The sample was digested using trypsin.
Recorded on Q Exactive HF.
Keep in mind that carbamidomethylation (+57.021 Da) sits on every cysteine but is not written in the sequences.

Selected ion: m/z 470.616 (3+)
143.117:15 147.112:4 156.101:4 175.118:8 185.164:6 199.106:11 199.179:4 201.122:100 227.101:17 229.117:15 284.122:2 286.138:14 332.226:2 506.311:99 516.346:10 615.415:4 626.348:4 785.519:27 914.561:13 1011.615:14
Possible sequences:
  DIGIPEGLVALGKK [secure, 99%]
Calculated monoisotopic mass: 1408.8290 Da; Intensity explained: 89%; Bond coverage: 9 of 13; Neutral mass: 1408.826 Da
Matched peaks:
* 147.112 = y1+
* 199.106 = int. PE-CO
* 201.122 = a2+
* 227.101 = int. PE
* 229.117 = b2+
* 284.122 = int. PEG
* 286.138 = b3+
* 332.226 = y3+
* 506.311 = y10++
* 516.346 = y5+
* 615.415 = y6+
* 785.519 = y8+
* 914.561 = y9+
* 1011.615 = y10+